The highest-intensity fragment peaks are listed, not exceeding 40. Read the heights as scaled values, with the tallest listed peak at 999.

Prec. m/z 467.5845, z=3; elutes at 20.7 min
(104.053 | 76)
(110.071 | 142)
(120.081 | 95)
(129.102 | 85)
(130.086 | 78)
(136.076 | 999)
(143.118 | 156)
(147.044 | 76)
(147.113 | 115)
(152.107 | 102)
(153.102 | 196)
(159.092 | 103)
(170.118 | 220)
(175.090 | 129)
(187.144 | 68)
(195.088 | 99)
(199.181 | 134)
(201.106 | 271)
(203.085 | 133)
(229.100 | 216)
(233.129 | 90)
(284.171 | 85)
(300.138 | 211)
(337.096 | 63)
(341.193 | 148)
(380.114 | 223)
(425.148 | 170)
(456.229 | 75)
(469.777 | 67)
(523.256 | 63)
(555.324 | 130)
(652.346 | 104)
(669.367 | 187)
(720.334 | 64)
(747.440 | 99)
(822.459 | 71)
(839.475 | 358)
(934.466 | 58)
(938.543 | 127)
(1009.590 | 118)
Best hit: YPMAVGLNK(hib)GHK, fairly confident, 90%
Mods: hydroxyisobutyrylation on K9
Molecular formula: C63H101N17O17S
Calculated mass: 1399.7282 Da
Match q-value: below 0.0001
Protein match: Large ribosomal subunit protein eL36 (Rpl36, P47964)
Protein positions: 5-16
Neutral mass: 1399.732 Da
Fragment matches: 147.11 (y1 +K), 284.17 (y2 +H), 341.19 (y3 +G), 555.32 (y4 +K(hib)), 669.37 (y5 +N), 839.48 (y7 +GL), 938.54 (y8 +V), 469.78 (y8^2+), 1009.59 (y9 +A), 129.10 (y1-H2O), 130.09 (y1-NH3), 652.35 (y5-NH3), 822.46 (y7-NH3), 233.13 (a2), 175.09 (int MA-CO), 195.09 (int GH), 201.11 (int PM-CO), 203.09 (int MA), 229.10 (int PM), 300.14 (int PMA), 456.23 (int PMAVG), 104.05 (imm M), 110.07 (imm H), 136.08 (imm Y)

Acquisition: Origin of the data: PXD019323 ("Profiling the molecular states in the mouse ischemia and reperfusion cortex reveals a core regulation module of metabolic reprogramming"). Species: Mus musculus. Digestion protease: trypsin. Spectra were recorded on Q Exactive Plus using HCD fragmentation.